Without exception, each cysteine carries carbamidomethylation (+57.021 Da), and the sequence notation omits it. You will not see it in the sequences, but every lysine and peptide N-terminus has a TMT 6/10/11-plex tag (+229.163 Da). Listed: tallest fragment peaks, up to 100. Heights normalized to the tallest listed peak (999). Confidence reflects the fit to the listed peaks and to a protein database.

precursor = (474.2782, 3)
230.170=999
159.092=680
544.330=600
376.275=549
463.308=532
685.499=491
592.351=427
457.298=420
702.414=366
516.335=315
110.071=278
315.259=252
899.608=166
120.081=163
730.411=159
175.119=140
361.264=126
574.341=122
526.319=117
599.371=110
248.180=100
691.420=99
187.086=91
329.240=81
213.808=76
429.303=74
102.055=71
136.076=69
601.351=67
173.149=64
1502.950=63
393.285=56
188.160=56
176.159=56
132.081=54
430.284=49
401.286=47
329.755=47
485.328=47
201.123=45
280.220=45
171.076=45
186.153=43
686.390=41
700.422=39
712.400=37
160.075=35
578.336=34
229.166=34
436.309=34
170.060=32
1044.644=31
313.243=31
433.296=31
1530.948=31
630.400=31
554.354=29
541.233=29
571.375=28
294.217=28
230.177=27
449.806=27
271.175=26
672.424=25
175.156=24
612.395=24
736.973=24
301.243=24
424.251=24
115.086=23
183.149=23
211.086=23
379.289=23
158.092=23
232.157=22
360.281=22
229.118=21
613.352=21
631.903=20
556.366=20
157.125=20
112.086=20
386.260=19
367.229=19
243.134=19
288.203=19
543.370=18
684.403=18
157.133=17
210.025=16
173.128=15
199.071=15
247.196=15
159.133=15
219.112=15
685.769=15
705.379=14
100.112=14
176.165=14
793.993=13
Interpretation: INSWVESK
Est. probability: 0.99
Calculated monoisotopic mass: 1419.8128 Da
Explained intensity: 60%
Bonds covered: 6 of 7
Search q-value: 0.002
Order not fixed by the main ion series: I1-N2
Annotated peaks:
230.170	intact tag
159.092	imm(W)
544.330	b3
376.275	y1
463.308	y2
592.351	y3
457.298	b2
702.414	a4
516.335	a3
315.259	a1
730.411	b4
574.341	y3-H2O
526.319	b3-H2O
691.420	y4
429.303	a2
102.055	imm(E)
201.123	int(VE-CO)
712.400	b4-H2O
232.157	y2(2+)
229.118	int(VE)

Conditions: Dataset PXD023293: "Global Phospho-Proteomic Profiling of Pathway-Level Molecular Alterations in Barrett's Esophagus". The sample originates from Homo sapiens. Conditions of this sample: material: esophageal biopsy; multiplexed: Barrett's esophagus, paired adjacent normal and non-Barrett's control biopsies. Proteolysis: trypsin. The experiment used Q Exactive HF-X as its mass spectrometer. Where isotope peaks gave a fragment's charge, it was converted to its singly charged m/z.